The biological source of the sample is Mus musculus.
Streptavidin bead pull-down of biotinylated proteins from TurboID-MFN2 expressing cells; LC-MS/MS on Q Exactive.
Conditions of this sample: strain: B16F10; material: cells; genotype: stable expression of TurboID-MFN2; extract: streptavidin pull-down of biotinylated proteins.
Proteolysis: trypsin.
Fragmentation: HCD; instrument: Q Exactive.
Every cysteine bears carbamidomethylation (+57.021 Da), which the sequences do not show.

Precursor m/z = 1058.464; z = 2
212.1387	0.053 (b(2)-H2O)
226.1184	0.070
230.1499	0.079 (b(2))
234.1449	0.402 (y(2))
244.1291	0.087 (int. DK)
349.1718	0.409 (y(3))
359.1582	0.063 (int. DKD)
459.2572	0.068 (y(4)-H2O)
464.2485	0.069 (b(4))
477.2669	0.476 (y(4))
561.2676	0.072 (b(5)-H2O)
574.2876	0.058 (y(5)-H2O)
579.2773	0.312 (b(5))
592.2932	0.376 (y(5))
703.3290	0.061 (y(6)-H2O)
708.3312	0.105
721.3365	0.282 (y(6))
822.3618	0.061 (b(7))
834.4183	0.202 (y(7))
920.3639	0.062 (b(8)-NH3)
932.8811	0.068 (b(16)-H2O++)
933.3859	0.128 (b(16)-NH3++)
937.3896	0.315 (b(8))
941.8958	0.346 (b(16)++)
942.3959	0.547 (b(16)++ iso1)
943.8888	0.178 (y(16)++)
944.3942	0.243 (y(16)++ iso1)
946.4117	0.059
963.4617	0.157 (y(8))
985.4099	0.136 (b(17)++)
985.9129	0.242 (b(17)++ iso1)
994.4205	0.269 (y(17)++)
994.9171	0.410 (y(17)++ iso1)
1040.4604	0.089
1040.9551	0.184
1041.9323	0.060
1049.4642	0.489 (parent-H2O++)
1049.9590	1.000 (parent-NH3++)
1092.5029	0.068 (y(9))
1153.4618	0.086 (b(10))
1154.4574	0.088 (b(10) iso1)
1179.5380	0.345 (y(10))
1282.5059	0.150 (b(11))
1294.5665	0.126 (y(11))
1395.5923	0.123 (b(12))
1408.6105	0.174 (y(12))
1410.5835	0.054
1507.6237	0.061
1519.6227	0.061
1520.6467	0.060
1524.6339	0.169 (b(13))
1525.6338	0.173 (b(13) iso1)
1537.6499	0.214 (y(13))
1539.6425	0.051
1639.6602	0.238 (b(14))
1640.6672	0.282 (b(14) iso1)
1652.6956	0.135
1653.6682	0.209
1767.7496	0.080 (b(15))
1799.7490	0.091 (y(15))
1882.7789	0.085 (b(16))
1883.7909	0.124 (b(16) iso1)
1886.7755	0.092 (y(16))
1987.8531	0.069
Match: KTSFDENDSEELEDKDSK, secure
Modifications: none; Elemental formula: C86H134N22O40; From protein: Eukaryotic translation initiation factor 5B (Eif5b, Q05D44); Residues: 106-123; Order not fixed by the main ion series: none